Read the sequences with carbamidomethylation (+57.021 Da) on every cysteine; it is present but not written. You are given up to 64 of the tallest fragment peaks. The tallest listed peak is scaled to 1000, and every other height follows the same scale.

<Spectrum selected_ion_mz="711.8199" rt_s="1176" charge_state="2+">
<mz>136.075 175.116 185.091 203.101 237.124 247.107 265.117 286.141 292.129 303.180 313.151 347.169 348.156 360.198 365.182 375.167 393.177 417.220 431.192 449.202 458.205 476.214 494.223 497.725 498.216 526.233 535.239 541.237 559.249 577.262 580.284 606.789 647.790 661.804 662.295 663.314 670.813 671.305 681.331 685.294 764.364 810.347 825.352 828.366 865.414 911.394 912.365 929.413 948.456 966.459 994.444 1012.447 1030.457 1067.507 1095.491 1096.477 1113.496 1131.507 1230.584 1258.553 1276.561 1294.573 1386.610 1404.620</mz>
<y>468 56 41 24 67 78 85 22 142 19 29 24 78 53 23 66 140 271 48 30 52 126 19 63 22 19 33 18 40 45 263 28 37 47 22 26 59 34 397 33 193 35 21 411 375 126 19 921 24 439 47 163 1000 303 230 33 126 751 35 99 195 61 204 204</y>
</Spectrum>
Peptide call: GAYTTTM[+15.9949]TYGGQR (prob. 0.99)
Molecular formula: C59H91N17O22S | Monoisotopic mass: 1421.6245 Da | Cleavages seen: 11 of 12 | Source protein: Filamin-A (cher, Q9VEN1) | Position in protein: 809-821 | Measured neutral mass: 1421.625 Da
Identified fragments: imm(Y) at 136.075 | y(1) at 175.116 | int TT-H2O at 185.091 | int TT at 203.101 | int YT-CO at 237.124 | int YT-H2O at 247.107 | int YT at 265.117 | b(3) at 292.129 | y(2) at 303.180 | y(3) at 360.198 | a(4) at 365.182 | b(4)-H2O at 375.167 | b(4) at 393.177 | y(4) at 417.220 | b(5)-H2O at 476.214 | b(5) at 494.223 | b(6)-H2O at 577.262 | y(5) at 580.284 | y(11)++ at 647.790 | y(6)-H2O at 663.314 | y(6) at 681.331 | y(7)-CH4SO at 764.364 | y(7) at 828.366 | y(8)-CH4SO at 865.414 | y(8) at 929.413 | y(9)-CH4SO at 966.459 | y(9)-H2O at 1012.447 | y(9) at 1030.457 | y(10)-CH4SO at 1067.507 | y(10)-H2O at 1113.496 | y(10) at 1131.507 | y(11)-H2O at 1276.561 | y(11) at 1294.573

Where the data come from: This one is from Drosophila melanogaster. Conditions of this sample: strain: S2 cells; material: nuclear extract; extract: immunoprecipitation eluate. Digestion protease: trypsin. Instrument used: Orbitrap Fusion Lumos.